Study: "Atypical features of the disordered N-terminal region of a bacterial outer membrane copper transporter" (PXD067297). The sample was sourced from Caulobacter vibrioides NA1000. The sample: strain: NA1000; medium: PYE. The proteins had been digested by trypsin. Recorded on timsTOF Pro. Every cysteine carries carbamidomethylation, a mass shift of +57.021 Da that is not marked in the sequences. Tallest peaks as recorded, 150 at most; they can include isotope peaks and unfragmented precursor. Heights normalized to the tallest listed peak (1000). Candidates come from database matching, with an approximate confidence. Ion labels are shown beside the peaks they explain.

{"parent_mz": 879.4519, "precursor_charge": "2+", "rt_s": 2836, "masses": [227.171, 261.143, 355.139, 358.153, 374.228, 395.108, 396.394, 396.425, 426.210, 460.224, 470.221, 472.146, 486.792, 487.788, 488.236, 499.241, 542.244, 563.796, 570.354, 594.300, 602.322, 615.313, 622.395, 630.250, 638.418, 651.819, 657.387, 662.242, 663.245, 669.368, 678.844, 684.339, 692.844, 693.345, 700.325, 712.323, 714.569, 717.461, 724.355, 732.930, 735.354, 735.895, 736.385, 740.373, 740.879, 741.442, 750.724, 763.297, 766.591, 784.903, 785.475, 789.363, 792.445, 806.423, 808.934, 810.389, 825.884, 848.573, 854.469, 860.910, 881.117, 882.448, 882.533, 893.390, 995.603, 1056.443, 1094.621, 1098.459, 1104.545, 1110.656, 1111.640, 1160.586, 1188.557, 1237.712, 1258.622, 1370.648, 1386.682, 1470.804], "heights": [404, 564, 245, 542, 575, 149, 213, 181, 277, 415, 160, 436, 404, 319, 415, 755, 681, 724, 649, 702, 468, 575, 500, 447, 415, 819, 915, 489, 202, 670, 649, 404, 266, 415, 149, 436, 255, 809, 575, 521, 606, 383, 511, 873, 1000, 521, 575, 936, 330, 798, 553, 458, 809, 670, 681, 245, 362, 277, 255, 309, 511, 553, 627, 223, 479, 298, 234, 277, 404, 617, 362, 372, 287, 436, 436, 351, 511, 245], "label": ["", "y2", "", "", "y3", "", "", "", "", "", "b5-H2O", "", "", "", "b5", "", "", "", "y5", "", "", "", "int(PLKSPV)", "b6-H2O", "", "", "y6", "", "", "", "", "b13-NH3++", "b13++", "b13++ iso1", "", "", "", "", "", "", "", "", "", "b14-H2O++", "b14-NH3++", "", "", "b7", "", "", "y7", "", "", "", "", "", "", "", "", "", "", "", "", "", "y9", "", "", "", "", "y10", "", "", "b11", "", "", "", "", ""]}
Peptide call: TGDTLCDPLKSPVILE
Estimated probability: 0.99
Lower-ranked matches: none
PTMs: only the fixed ones; Calculated mass: 1756.8917 Da; Error: -1.4 ppm; Matched intensity: 27%; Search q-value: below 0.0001; Protein's organism: Caulobacter vibrioides; Order taken from the database: T1-L5, P8-L9, P12-V13, L15-E16